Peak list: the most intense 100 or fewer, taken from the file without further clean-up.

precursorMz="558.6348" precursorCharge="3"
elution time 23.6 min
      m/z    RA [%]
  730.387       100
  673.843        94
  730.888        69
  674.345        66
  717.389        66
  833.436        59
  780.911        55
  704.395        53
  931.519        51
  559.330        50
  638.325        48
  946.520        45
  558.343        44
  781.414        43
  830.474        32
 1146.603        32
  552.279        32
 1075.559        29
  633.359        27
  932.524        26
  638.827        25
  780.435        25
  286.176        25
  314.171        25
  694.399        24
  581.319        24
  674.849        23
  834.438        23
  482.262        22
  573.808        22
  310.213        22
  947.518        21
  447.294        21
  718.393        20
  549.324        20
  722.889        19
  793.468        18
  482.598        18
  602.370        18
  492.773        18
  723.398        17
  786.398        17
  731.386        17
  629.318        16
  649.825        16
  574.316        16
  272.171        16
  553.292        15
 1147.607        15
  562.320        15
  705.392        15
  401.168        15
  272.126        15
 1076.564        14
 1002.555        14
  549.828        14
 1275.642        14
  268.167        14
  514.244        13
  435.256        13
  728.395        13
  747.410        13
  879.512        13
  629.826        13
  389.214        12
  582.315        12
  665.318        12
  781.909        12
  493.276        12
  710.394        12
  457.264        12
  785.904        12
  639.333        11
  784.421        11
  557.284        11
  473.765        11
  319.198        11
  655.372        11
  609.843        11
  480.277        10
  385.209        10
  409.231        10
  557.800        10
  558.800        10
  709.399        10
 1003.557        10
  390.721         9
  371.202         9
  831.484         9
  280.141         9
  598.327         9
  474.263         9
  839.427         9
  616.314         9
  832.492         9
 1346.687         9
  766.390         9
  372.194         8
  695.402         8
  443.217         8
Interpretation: LTLAEAELEAADKTAK (near certain, 99%)
PTMs: none
Formula: C72H124N18O27
Error: -3.4 ppm
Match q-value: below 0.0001
Protein: Inner membrane protein YqiK (MXAN_3571, Q1D6G2)
Protein's organism: Myxococcus xanthus
Residues whose order the peaks leave open: T14-K16
Interpreted peaks:
730.387,y14 2+
673.843,y13 2+
730.888,y14 2+ isotope
674.345,y13 2+ isotope
833.436,y8
780.911,y15 2+
704.395,y7
638.325,y12 2+
946.520,y9
781.414,y15 2+ isotope
1146.603,y11
1075.559,y10
633.359,y6
638.827,y12 2+ isotope
286.176,TLA internal
314.171,LAE internal
674.849,y13 2+ 2nd isotope
834.438,y8 isotope
573.808,y11 2+
310.213,b3-H2O
947.518,y9 isotope
447.294,y4
731.386,y14 2+ 2nd isotope
629.318,y12-H2O 2+
1147.607,y11 isotope
562.320,y5
705.392,y7 isotope
401.168,AEAE internal
272.126,AEA internal
1076.564,y10 isotope
1275.642,y12
268.167,TLA-H2O internal
781.909,y15 2+ 2nd isotope
639.333,y12 2+ 2nd isotope
473.765,y9 2+
319.198,y3
385.209,LAEA internal
474.263,y9 2+ isotope
1346.687,y13
443.217,EAEL internal

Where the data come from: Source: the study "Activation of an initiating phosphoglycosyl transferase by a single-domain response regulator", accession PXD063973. Sample organism: Myxococcus xanthus DK 1622. Experimental condition: strain: DK1622 background; material: cells. Peptides were produced with trypsin as the protease. Mass spectrometer Orbitrap Exploris 480, fragmentation HCD.